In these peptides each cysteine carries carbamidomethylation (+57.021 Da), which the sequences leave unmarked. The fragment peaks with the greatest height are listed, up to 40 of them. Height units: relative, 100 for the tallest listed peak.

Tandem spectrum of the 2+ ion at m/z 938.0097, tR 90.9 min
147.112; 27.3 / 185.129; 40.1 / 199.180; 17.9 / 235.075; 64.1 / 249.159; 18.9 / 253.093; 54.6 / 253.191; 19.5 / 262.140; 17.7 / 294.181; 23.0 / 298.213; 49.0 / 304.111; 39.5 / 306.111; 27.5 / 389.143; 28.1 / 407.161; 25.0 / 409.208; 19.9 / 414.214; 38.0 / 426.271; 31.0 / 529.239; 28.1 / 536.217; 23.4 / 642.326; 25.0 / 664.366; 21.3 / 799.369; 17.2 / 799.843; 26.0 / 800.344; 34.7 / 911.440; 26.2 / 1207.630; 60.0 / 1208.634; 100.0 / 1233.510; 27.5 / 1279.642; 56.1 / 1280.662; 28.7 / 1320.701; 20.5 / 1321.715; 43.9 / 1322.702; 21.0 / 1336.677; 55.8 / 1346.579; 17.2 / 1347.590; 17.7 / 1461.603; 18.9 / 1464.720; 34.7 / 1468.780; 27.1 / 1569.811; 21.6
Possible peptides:
  IALLGAGPASISCASFLAR	good
Formula: C83H139N23O24S
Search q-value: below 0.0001
From protein: Dihydropyrimidine dehydrogenase [NADP(+)] (DPYD, Q28007)
Residues whose order the peaks leave open: I1-A2, G5-A6, P8-I11, S12-C13, A14-R19
Identified fragments: 185.13: b2, 298.21: b3, 664.37: y6, 911.44: y8, 1279.64: y12, 1336.68: y13, 1464.72: y15

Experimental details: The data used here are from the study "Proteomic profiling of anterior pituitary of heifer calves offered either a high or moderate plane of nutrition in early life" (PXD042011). The sample material stems from Bos taurus. Recorded for this sample: material: anterior pituitary; time: 21 weeks of age. Digested with trypsin. Instrument used: Q Exactive HF. Fragmentation used: HCD.